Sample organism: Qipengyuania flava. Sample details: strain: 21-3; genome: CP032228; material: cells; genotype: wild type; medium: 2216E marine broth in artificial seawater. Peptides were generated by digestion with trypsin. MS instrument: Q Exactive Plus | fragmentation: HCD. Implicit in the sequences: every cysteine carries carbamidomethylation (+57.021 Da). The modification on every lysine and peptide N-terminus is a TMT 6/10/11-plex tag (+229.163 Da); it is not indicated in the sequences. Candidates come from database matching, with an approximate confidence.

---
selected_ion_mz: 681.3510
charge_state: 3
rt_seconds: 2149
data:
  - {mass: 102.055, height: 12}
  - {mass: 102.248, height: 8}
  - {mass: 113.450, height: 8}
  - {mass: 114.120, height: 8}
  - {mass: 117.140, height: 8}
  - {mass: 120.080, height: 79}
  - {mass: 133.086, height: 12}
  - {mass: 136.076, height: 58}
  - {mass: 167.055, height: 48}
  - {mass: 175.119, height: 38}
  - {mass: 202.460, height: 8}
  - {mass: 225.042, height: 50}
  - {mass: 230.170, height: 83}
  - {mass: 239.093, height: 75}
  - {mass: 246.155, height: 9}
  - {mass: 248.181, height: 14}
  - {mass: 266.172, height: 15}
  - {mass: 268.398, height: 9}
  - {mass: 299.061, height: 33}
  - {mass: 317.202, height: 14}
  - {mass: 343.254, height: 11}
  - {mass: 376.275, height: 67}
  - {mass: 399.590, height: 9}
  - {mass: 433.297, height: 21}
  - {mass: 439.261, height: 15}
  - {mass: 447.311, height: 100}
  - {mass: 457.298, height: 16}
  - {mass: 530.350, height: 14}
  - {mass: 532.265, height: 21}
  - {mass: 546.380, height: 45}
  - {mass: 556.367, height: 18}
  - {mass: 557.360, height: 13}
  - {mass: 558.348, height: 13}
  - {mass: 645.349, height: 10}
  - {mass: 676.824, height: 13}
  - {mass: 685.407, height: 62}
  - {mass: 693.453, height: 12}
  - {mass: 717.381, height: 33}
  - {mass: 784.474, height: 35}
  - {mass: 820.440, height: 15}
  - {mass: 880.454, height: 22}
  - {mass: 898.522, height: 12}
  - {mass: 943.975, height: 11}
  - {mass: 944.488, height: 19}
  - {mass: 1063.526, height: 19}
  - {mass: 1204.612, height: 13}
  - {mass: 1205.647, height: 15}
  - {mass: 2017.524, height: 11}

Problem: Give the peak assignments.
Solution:
y1: 175.119
y2: 246.155
y7: 717.381
y8: 880.454
b1: 343.254
b2: 457.298
b3: 558.348
b5: 820.440
b7: 1063.526
a3: 530.350
imm(E): 102.055
imm(F): 120.080
imm(Y): 136.076
whole tag: 230.170

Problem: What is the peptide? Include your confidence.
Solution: LNTFDNEVYGLTAEAR
Match confidence: 0.99